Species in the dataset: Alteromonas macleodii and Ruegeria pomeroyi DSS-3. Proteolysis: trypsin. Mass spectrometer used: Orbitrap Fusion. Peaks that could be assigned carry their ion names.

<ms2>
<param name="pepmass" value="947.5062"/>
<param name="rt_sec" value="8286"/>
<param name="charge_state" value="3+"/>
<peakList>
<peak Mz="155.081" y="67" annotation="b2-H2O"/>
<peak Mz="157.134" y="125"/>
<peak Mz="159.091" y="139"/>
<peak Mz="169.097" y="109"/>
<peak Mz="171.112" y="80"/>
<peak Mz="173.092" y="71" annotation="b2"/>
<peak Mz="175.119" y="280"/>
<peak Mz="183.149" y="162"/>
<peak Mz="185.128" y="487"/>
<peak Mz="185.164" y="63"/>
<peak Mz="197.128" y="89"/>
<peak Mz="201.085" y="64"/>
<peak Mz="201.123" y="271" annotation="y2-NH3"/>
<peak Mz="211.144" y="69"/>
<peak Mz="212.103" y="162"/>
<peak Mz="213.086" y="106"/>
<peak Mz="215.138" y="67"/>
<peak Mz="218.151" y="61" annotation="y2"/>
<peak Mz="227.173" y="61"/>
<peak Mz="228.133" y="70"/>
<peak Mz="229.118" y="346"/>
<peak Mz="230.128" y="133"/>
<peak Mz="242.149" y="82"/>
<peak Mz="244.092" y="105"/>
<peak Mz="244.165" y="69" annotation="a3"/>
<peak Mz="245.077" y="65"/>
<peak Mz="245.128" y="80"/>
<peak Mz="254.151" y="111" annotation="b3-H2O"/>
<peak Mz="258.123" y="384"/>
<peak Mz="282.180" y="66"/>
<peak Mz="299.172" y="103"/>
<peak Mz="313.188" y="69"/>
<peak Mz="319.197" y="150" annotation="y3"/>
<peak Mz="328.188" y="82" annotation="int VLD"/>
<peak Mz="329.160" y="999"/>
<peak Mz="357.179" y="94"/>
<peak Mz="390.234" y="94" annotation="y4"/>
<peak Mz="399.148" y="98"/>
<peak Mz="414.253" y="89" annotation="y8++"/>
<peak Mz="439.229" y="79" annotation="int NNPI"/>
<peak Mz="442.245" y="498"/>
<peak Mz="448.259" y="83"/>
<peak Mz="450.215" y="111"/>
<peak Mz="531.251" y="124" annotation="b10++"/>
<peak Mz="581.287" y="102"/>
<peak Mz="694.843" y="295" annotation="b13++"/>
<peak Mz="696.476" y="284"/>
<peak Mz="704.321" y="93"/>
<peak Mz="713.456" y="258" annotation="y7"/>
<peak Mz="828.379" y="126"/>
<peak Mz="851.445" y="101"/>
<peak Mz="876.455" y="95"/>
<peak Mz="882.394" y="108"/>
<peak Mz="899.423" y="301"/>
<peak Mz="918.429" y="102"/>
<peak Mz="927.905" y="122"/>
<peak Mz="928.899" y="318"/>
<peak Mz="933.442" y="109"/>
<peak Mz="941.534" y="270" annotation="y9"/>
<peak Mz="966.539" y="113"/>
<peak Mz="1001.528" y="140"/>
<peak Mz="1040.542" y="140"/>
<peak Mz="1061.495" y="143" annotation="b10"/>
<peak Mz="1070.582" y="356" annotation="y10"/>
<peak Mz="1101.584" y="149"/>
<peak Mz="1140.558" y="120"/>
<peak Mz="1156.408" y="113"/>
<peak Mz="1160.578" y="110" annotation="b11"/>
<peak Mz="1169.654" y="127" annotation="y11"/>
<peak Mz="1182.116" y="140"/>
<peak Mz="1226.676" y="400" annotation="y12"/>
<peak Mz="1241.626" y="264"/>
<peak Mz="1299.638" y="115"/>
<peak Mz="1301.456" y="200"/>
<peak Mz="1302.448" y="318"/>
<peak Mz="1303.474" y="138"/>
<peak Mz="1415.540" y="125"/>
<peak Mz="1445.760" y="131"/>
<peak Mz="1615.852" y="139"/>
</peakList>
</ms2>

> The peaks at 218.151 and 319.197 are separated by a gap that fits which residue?
The residue mass of threonine (T) is 101.048, which matches the gap of 101.046.

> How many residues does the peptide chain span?
27 residues.

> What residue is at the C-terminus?
That is lysine (K).

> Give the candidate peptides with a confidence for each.
ATVMKQSADEVLDLLGVENNPILATAK, probability 99%

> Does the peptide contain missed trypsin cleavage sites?
1 (after K5).

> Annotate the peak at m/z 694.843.
The signal at m/z 694.843 corresponds to b13++, namely the first 13 residues (ATVMKQSADEVLD), charge 2+.

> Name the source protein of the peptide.
Citrate synthase (gltA, Q5LRH1, Ruegeria pomeroyi), residues 318 to 344.

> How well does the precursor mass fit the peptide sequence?
The error is -1.2 ppm, given a calculated m/z of 947.5073.